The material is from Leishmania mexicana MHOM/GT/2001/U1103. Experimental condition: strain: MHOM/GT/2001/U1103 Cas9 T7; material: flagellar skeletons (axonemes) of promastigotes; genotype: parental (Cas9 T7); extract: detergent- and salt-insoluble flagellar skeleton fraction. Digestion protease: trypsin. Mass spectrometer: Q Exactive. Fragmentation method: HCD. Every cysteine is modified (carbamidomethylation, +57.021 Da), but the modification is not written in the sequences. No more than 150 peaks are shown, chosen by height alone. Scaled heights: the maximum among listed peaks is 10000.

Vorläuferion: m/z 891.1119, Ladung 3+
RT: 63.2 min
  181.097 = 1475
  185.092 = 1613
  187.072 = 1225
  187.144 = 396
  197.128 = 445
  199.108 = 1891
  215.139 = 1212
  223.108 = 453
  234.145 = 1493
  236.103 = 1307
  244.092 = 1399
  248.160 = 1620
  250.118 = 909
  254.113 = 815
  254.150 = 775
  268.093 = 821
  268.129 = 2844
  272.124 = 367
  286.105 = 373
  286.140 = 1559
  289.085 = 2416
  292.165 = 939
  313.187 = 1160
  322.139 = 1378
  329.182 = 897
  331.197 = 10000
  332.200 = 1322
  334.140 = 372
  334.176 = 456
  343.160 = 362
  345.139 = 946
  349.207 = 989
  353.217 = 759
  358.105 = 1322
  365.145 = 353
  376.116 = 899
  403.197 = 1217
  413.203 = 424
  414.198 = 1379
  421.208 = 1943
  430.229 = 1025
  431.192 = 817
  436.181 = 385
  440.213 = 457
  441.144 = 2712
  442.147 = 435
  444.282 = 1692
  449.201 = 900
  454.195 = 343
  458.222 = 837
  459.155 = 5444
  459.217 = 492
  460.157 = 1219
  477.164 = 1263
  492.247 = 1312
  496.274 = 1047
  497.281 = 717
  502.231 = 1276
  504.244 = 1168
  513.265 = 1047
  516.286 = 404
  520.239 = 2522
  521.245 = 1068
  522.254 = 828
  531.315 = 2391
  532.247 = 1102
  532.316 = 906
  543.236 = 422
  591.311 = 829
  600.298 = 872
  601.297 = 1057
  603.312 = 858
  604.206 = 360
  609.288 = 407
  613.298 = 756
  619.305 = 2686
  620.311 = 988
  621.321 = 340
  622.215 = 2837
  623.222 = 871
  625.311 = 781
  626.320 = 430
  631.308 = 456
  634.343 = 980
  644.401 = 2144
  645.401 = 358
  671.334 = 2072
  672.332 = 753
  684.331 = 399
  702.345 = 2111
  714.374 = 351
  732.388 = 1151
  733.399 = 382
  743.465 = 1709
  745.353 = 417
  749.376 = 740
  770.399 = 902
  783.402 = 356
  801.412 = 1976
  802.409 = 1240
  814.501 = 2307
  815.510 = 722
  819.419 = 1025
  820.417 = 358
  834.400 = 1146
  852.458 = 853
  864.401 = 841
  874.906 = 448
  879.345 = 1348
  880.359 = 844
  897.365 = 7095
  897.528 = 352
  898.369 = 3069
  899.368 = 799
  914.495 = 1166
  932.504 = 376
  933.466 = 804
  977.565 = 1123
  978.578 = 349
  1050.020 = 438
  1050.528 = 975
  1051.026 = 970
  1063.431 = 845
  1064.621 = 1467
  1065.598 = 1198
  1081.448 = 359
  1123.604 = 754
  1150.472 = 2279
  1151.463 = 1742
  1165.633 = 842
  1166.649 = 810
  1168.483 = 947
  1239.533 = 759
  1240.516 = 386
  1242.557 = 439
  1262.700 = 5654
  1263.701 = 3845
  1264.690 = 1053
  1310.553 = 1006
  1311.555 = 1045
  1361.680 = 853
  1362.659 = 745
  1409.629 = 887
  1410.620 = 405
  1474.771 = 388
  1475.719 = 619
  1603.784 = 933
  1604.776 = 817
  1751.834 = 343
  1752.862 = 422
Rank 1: [+42.0106]-MDSTYKEPSSAAVPTSYAVLSLPSK, probability 0.99
Modifications: acetylation on the N-terminus; Mass error: +1.5 ppm; Intensity explained: 57%; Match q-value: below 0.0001; Species: Leishmania mexicana; Order not fixed by the main ion series: M1-D2, Y5-E7, P8-S9, P14-S16, S24-K25
What each peak is: 234.145 is y2; 331.197 is y3; 444.282 is y4; 531.315 is y5; 644.401 is y6; 743.465 is y7; 814.501 is y8; 977.565 is y9; 1262.700 is y12; 289.085 is b2; 376.116 is b3; 477.164 is b4; 897.365 is b7; 1081.448 is b9; 1168.483 is b10; 1310.553 is b12; 1409.629 is b13; 313.187 is y3-H2O; 358.105 is b3-H2O; 459.155 is b4-H2O; 622.215 is b5-H2O; 1063.431 is b9-H2O; 1150.472 is b10-H2O; 181.097 is int PT-H2O; 185.092 is int PS; 197.128 is int VP; 199.108 is int PT; 254.113 is int PSS-H2O; 268.129 is int PTS-H2O; 272.124 is int PSS; 286.140 is int PTS; 292.165 is int YK; 322.139 is int SYA; 329.182 is int SAAV; 334.176 is int YAV; 343.160 is int PSSA; 403.197 is int YKE-H2O; 414.198 is int PSSAA; 421.208 is int YKE; 449.201 is int PTSY; 513.265 is int PSSAAV; 520.239 is int PTSYA; 522.254 is int TYKE; 619.305 is int PTSYAV; 332.200 is y3 isotope; 460.157 is b4-H2O isotope; 521.245 is int PTSYA isotope; 532.316 is y5 isotope; 620.311 is int PTSYAV isotope; 623.222 is b5-H2O isotope; 645.401 is y6 isotope; 815.510 is y8 isotope; 898.369 is b7 isotope; 899.368 is b7 2nd isotope; 1263.701 is y12 isotope; 1311.555 is b12 isotope; 1410.620 is b13 isotope